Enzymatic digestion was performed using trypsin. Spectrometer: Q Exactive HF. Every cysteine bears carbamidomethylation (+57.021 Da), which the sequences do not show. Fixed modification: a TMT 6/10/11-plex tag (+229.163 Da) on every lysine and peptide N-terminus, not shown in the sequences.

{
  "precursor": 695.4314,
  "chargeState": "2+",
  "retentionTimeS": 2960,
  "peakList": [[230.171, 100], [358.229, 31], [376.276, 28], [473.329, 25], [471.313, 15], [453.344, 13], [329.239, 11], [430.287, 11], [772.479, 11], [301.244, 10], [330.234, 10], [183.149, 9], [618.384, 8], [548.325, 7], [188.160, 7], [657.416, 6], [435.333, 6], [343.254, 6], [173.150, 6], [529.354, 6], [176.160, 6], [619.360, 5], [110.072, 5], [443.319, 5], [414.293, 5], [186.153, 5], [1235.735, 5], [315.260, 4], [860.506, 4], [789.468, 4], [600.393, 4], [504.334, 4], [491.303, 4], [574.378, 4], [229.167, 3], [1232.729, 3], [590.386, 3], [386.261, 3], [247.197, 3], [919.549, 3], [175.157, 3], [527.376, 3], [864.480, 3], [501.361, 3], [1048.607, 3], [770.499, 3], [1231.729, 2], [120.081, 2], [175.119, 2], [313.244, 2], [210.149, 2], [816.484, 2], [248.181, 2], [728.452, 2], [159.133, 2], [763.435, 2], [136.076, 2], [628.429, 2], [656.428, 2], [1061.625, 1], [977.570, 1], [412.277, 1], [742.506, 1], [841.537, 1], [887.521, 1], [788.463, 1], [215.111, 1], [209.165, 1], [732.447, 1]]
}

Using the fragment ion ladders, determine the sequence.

The precursor at m/z 695.4314, charge 2+, has a neutral mass of 1388.848 Da.

For the y series, read from the C-terminus and start from water plus a proton (19.018):
y1 376.276: +357.258 = K(+229.16)
y2 473.329: +97.053 = P
y3 574.378: +101.049 = T
y5 772.479: +198.101 = possibly P + T (order not shown)
y6 919.549: +147.070 = F
Last y -> MH+ (whole peptide): 470.31 = possibly L/I + Q, after taking off the terminal +229.16 (order not shown)

b ladder (N-terminus first), start = proton (1.007):
b1 358.229: +357.222 = Q with the terminal +229.16
b2 471.313: +113.084 = L/I
b3 618.384: +147.071 = F
b5 816.484: +198.100 = possibly P + T (order not shown)
What remains between the final b ion and the whole peptide (MH+, less water)? 555.36 = a stretch that the mass alone does not identify

From these steps alone: QLF(198.100 Da)TPK. Any L could be I.

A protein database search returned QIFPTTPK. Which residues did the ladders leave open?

PT accounts for the 198.100 gap (calc. 198.100).
Whole peptide: calculated 1388.843 Da, measured 1388.848.

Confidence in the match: 99%
Assigned peaks:
- immonium F, 120.081
- cleaved tag, 230.171
- a1, 330.234
- b1, 358.229
- y1, 376.276
- a2, 443.319
- b2, 471.313
- y2, 473.329
- y3, 574.378
- a3, 590.386
- b3, 618.384
- y4-H2O, 657.416
- y5, 772.479
- b5, 816.484
- y6, 919.549